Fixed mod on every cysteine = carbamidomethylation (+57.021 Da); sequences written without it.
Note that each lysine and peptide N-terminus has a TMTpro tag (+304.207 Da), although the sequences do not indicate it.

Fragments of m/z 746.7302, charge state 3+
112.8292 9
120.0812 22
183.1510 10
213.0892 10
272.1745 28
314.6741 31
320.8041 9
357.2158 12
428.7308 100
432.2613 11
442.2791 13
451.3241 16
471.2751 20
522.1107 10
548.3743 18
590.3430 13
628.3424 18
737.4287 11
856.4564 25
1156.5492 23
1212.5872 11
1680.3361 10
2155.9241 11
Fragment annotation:
272.1745 → y2 +PR
442.2791 → b1 +H
628.3424 → b3 +EG
314.6741 → b3^2+
856.4564 → b5 +LD
428.7308 → b5^2+
Candidates, best first:
* HEGLDIIENAVDNLEPR (good, 90%)
Modified residues: only the fixed ones
Elemental formula: C90[13C]7H157N25[15N]2O33
Precursor error: +3.4 ppm
Explained intensity: 49%
Cleavages seen: 4 of 16
Protein match: SLIT-ROBO Rho GTPase-activating protein 1 (Srgap1, Q91Z69)
Location: 296-312
Organism: Mus musculus

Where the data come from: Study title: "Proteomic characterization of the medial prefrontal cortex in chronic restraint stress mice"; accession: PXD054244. The sample analysed here came from Mus musculus. Sample conditions: material: medial prefrontal cortex. Protease used: trypsin. These spectra were measured on Orbitrap Fusion Lumos.